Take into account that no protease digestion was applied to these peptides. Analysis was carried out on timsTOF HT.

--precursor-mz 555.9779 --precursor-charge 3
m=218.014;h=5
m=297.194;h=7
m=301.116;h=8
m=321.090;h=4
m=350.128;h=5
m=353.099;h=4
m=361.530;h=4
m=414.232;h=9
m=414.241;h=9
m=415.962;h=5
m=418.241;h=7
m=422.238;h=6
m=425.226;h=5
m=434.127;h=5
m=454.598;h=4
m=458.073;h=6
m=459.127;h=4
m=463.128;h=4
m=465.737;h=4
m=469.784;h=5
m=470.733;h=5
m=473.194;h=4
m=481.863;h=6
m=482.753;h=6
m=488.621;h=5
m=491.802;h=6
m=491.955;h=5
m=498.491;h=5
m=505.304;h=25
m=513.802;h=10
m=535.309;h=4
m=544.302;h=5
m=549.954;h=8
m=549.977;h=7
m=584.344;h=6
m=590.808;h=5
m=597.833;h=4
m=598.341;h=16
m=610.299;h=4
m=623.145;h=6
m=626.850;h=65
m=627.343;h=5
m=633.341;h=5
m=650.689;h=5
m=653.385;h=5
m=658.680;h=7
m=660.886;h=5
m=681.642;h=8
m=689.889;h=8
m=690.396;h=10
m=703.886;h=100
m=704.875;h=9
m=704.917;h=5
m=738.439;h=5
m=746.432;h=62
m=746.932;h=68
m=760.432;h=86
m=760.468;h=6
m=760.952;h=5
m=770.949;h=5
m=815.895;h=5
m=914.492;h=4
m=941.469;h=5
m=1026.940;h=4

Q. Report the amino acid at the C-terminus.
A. Glutamine, symbol Q.

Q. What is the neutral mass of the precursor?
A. The calculation (m/z − 1.00728) × 3 returns 1664.912 Da.

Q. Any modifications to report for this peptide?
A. No, none to report.

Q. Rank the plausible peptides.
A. ARVSAPRSLAWGPGLQ, probability 99%

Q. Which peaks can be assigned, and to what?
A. y4+ (414.232), b4+ (414.241), b9++ (469.784), b10++ (505.304), prec-H2O+++ (549.977), b11++ (598.341), b12++ (626.850), b14++ (703.886), b7+ (738.439), b15++ (760.432)

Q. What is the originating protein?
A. Protein O-glucosyltransferase 3 (Poglut3, G5E897), residues 20 to 35.

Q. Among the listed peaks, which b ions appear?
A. b4, b7, b9, b10, b11, b12, b14 and b15.

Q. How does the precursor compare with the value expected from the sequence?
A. The deviation from the calculated m/z of 555.9776 is +0.5 ppm.

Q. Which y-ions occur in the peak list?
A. y4.